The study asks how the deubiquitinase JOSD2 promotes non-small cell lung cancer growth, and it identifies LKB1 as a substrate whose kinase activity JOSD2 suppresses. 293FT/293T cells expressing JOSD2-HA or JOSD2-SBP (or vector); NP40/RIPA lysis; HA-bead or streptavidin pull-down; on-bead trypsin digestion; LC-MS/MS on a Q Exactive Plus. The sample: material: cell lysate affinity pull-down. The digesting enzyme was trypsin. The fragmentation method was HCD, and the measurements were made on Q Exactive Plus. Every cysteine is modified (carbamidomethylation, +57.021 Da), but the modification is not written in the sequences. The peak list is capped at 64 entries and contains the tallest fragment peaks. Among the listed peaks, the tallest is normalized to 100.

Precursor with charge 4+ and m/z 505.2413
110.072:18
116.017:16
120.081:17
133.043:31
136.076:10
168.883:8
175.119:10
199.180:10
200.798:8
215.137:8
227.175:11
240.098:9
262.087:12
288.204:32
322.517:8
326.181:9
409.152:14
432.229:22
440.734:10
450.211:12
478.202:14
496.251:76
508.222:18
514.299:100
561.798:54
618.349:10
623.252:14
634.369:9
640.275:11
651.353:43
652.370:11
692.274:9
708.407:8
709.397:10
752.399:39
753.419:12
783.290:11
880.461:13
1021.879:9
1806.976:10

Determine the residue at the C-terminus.
Residue: arginine (R).

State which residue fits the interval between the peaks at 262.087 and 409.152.
gap=147.065; residue=phenylalanine (F); residue mass=147.068

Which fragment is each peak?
{"y1 +R": 175.119, "y2 +I": 288.204, "y4 +PE": 514.299, "y5 +H": 651.353, "y5²⁺": 326.181, "y6 +T": 752.399, "y7 +Q": 880.461, "y7²⁺": 440.734, "y9²⁺ +IE": 561.798, "y10²⁺ +L": 618.349, "b2 +TC": 262.087, "b3 +F": 409.152, "b4 +V": 508.222, "b5 +D": 623.252, "b6 +C": 783.290, "y7-NH3²⁺": 432.229, "y8-H2O²⁺": 496.251, "internal-LI-CO": 199.180, "internal-LI": 227.175, "immonium H": 110.072, "immonium F": 120.081, "immonium C(cam)": 133.043}

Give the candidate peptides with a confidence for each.
TCFVDCLIEQTHPEIR
Confidence in the match: almost certain
Could also be: none in contention

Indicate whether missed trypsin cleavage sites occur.
None were missed.

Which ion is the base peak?
The signal at m/z 514.299 corresponds to y4, namely the last 4 residues (PEIR), charge 1+.

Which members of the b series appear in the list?
b2, b3, b4, b5 and b6.